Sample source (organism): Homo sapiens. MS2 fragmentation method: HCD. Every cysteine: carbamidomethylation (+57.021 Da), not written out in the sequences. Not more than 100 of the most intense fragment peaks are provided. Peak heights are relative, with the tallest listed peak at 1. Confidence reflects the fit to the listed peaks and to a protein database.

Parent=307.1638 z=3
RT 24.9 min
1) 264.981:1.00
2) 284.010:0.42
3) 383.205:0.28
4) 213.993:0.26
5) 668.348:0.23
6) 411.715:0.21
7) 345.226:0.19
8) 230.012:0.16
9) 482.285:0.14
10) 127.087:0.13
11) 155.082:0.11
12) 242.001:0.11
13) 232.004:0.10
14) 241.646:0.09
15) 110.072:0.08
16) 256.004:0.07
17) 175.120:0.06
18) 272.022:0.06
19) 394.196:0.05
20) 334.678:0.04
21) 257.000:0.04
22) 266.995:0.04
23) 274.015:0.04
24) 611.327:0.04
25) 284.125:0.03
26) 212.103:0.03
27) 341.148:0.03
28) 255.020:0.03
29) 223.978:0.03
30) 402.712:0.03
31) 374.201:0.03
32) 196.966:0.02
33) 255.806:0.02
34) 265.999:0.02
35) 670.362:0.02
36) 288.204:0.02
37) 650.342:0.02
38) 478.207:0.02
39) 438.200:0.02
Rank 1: PGPGEHGLR
Confidence: confident
Chemical formula: C39H62N14O12
Calculated mass: 918.4672 Da
Mass error: +2.6 ppm
Explained intensity: 43%
Backbone bonds with an ion: 8 of 8
Protein match: ATPase SWSAP1 (SWSAP1, Q6NVH7)
Residues the ladder does not order: none
Assigned peaks:
  110.072 H immonium
  127.087 a2
  155.082 b2
  175.120 y1
  212.103 int. GPG
  241.646 y4(2+)
  255.806 y7(3+)
  284.125 int. PGE
  288.204 y2
  334.678 y6(2+)
  341.148 int. GPGE
  345.226 y3
  374.201 y7-H2O(2+)
  383.205 y7(2+)
  402.712 y8-H2O(2+)
  411.715 y8(2+)
  438.200 b5
  478.207 int. PGEHG
  482.285 y4
  611.327 y5
  650.342 y6-H2O
  668.348 y6